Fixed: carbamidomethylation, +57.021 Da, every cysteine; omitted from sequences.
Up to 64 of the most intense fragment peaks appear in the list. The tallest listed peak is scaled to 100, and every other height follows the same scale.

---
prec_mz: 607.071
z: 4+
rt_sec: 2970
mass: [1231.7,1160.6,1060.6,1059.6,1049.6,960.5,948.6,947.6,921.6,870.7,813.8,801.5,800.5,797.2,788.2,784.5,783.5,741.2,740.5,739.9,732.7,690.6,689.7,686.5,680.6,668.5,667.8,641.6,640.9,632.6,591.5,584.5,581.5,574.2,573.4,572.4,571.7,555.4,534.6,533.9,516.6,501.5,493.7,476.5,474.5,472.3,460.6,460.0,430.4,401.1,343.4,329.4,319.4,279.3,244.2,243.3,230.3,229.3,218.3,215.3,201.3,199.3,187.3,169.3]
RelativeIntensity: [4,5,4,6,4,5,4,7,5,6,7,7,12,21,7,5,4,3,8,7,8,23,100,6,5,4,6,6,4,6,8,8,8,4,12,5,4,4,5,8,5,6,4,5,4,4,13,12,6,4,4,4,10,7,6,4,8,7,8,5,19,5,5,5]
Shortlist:
  TKIETLNFTPVDDRVDYVTAK, probability 99%
Modified residues: none; Chemical formula: C108H173N27O36; Calculated monoisotopic mass: 2424.2537 Da; Share of listed intensity explained: 48%; Bonds covered: 12 of 20; Protein's organism: Homo sapiens; Measured neutral mass: 2424.255 Da; Order not shown by the fragments: T1-K2, T5-L6, P10-V11, D13-D16, Y17-V18, A20-K21
Peak annotations: 201.3: y2-NH3 | 218.3: y2 | 230.3: b2 | 319.4: y3 | 343.4: b3 | 460.0: y12+++ | 472.3: b4 | 533.9: y9++ | 573.4: b5 or b10++ | 581.5: y5 | 591.5: y10++ | 668.5: b6-H2O | 686.5: b6 | 689.7: y12++ | 800.5: b7 | 801.5: b7 M+1 | 813.8: y14++ | 870.7: y15++ | 947.6: b8 | 948.6: b8 M+1

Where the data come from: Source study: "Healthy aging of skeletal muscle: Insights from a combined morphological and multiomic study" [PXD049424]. Species: Homo sapiens. Recorded for this sample: material: skeletal muscle biopsy; clinical group: healthy (no neuromuscular disorder); extract: whole tissue protein lysate, tryptic digest. The digesting enzyme was trypsin. Mass spectrometer Orbitrap Fusion Lumos, fragmentation HCD. Fragments were measured at unit resolution, so match them within 0.5 m/z.